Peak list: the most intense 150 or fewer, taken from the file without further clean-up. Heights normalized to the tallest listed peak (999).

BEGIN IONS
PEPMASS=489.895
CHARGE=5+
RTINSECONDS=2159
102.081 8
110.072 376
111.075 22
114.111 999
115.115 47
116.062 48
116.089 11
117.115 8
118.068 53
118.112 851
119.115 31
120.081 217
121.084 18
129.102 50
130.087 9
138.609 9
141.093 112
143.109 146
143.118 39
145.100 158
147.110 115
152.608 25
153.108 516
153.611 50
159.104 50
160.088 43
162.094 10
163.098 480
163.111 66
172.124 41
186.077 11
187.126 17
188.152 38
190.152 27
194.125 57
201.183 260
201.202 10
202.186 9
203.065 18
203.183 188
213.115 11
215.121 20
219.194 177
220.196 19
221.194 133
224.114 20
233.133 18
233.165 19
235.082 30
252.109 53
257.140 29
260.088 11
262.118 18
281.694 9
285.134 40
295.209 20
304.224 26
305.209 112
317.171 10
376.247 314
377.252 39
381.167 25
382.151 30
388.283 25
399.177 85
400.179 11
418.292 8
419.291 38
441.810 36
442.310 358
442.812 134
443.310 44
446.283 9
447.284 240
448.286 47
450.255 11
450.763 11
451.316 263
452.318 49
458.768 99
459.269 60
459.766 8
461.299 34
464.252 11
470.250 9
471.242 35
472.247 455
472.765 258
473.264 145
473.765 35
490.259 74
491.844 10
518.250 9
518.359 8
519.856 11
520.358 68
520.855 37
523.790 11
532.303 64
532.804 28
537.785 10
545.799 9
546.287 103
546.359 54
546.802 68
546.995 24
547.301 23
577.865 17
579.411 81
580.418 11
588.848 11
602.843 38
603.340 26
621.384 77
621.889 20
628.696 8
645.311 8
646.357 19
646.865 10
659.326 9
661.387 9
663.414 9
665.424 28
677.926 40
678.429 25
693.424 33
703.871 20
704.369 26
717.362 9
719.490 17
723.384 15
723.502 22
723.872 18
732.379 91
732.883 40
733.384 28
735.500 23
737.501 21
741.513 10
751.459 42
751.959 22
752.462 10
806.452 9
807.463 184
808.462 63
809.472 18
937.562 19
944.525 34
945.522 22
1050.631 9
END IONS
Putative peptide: [iTRAQ8plex]-AAVFNHFISDGVK[iTRAQ8plex]K[iTRAQ8plex]
Estimated confidence: very strong
Modifications: an iTRAQ 8-plex tag on the N-terminus, an iTRAQ 8-plex tag on K13 and an iTRAQ 8-plex tag on K14
Molecular formula: C92[13C]21H181N28[15N]3O28
Calculated mass: 2444.4308 Da
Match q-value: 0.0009
Marked peaks:
114.111 reporter
118.112 reporter
110.072 immonium H
442.310 y2^2
376.247 b1
451.316 y1
472.765 b6^2
447.284 b2
807.463 b5
473.264 b6^2+i
442.812 y2^2+i
305.209 tag ion
732.379 b11^2
399.177 internal-FNH
621.384 y6^2
520.358 y4^2
808.462 b5+i
452.318 y1+i
115.115 reporter
448.286 b2+i
443.310 y2^2+2i
751.459 y8^2
677.926 y7^2
732.883 b11^2+i
377.252 b1+i
602.843 b8^2
419.291 a2
520.855 y4^2+i
473.765 b6^2+2i
944.525 b6
693.424 b4
119.115 reporter
665.424 a4
733.384 b11^2+2i
603.340 b8^2+i
704.369 b10^2+i
678.429 y7^2+i
546.995 y9^3
111.075 immonium H+i
751.959 y8^2+i
945.522 b6+i
703.871 b10^2
621.889 y6^2+i
295.209 y2^3
646.357 b9^2
809.472 b5+2i
723.872 b11-17^2
577.865 y5^2
260.088 internal-SDG
464.252 b6-17^2
400.179 internal-FNH+i
537.785 b7-17^2
491.844 y3^2
752.462 y8^2+2i
117.115 reporter
518.359 a3

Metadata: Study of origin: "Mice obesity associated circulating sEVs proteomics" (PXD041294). Recorded for this sample: organism: Mus musculus; strain: C57BL/6; material: circulating small extracellular vesicles from blood; extract: ultracentrifugation-purified small extracellular vesicles, tryptic peptides; diet: control diet and high fat diet samples mixed (iTRAQ). Proteolysis was carried out with trypsin. The measurements were made on Q Exactive.